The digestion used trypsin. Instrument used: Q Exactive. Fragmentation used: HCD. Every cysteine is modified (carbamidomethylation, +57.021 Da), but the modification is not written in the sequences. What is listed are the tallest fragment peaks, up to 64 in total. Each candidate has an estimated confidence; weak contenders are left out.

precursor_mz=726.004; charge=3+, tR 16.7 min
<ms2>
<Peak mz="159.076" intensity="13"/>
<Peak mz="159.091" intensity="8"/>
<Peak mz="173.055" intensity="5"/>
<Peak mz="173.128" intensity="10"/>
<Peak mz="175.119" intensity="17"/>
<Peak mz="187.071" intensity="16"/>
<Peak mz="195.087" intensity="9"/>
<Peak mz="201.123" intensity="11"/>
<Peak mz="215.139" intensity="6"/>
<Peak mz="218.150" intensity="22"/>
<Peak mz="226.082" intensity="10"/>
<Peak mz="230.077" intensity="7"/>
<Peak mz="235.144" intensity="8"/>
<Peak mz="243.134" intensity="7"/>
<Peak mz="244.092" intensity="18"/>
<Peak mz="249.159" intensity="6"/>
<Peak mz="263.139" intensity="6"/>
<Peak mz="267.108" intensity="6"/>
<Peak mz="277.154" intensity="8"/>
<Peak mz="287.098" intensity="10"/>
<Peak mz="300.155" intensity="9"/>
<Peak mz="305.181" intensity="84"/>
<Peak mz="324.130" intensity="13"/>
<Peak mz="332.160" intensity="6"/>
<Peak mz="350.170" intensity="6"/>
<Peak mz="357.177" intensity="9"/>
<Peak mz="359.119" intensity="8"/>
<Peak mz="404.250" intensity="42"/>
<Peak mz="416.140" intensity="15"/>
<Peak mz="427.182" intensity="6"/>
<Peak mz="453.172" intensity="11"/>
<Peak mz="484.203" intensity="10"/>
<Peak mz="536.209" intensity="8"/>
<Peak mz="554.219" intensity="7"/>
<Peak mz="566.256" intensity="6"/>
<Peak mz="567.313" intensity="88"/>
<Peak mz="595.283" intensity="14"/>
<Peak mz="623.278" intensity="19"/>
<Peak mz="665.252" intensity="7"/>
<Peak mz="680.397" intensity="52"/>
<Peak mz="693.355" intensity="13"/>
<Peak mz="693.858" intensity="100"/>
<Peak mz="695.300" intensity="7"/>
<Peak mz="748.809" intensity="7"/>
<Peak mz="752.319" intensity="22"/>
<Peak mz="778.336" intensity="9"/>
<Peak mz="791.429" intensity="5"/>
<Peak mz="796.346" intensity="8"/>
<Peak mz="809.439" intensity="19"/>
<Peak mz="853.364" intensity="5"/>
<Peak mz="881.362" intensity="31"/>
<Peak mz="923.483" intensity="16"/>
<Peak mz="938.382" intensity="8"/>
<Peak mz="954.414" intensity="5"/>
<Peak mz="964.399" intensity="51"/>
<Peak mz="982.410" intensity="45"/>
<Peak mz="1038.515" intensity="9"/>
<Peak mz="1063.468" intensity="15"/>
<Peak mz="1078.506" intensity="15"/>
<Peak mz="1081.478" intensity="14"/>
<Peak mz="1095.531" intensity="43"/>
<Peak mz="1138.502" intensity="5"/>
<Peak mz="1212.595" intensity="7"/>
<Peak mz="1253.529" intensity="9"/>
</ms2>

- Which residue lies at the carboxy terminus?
  Lysine, i.e. K.

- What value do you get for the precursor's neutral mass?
  It comes to 2174.990 Da, via (m/z − 1.00728) × 3.

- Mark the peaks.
  y2 +AK 218.150
y3 +S 305.181
y4 +V 404.250
y5 +Y 567.313
y6 +I 680.397
y7 +E 809.439
y8 +N 923.483
y9 +D 1038.515
y10 +G 1095.531
b2 +AD 187.071
b3 +L 300.155
b6 +EGH 623.278
b7 +E 752.319
b8 +E 881.362
b9 +T 982.410
b10 +V 1081.478
b11 +G 1138.502
b12 +D 1253.529
b14++ +NE 748.809
y2-NH3 201.123
y7-H2O 791.429
y10-NH3 1078.506
b9-H2O 964.399
b10-H2O 1063.468
b15-H2O++ 796.346
a2 159.076
a6 595.283
a8 853.364
a9 954.414
int GD 173.055
int GH 195.087
int LE-CO 215.139
int NE-H2O 226.082
int DN 230.077
int YV-CO 235.144
int LE 243.134
int NE 244.092
int IY-CO 249.159
int YV 263.139
int HE 267.108
int IY 277.154
int GDN 287.098
int EGH 324.130
int YVS-H2O 332.160
int YVS 350.170
int NEI 357.177
int DNE 359.119
int GDNE 416.140
int EGHE 453.172

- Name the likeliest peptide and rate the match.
  ADLEGHEETVGDNEIYVSAK
Match probability: 99%

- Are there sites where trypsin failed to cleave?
  Count: 0.